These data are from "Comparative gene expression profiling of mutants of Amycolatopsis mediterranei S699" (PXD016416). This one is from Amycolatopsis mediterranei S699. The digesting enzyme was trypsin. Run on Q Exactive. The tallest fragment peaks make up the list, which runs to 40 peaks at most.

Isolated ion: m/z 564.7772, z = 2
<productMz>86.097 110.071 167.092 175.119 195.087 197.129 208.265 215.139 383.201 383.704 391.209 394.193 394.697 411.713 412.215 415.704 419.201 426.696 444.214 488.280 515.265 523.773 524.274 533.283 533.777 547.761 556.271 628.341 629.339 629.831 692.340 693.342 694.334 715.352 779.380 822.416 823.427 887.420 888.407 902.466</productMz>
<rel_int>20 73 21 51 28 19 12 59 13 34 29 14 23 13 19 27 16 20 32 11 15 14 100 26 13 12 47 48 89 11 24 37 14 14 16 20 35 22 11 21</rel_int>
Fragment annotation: 86.097 (L/I immonium), 110.071 (H immonium), 175.119 (y1+), 215.139 (a2+), 419.201 (b4-H2O+), 488.280 (y4+), 556.271 (precursor-NH3++), 628.341 (y6-CH4SO+), 692.340 (y6+), 822.416 (y8-CH4SO+)
Best candidate: EIGHGM[+15.9949]LAER, 90%
Modifications: oxidation on M6 | Elemental formula: C46H77N15O16S | Precursor error: +0.4 ppm | Share of listed intensity explained: 33% | Bonds covered: 3 of 9 | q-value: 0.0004 | From protein: Polyribonucleotide nucleotidyltransferase (pnp, A0A9R0UBP2) | Residues: 431-440 | Protein's organism: Amycolatopsis mediterranei | Observed mass: 1127.540 Da